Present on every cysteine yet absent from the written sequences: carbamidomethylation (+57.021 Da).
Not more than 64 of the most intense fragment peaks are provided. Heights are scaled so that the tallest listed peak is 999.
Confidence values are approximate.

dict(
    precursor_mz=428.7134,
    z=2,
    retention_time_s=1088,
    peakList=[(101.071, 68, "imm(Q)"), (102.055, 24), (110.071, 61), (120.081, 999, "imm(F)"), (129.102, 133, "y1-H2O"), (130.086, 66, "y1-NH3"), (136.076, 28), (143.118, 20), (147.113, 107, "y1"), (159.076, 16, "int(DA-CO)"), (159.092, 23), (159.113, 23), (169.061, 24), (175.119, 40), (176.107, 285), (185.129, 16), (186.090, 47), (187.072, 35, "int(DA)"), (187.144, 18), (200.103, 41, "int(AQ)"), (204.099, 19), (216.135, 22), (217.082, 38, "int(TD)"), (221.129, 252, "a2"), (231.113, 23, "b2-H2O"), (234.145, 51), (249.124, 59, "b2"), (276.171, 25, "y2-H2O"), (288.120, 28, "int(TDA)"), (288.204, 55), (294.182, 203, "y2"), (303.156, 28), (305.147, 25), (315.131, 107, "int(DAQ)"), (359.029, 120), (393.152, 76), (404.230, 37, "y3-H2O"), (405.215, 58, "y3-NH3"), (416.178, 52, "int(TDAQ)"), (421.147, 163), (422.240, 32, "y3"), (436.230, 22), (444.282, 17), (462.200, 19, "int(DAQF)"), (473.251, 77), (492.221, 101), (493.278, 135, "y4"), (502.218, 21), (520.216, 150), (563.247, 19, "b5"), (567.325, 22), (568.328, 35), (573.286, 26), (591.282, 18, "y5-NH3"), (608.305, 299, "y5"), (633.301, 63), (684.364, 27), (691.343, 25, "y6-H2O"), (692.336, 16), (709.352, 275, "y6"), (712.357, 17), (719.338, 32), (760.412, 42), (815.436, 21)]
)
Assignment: FTDAQFK
Probability correct: 99%
Calculated monoisotopic mass: 855.4127 Da; Mass error: -0.5 ppm; Share of listed intensity explained: 63%; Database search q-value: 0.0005; Neutral mass: 855.412 Da; Order not shown by the fragments: none

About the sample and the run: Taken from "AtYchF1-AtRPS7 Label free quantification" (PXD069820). Organism(s): Arabidopsis thaliana. Recorded for this sample: material: whole seedlings; time: 11 days old. The protease used was trypsin. The spectra come from Orbitrap Fusion Lumos, and fragmentation was by HCD.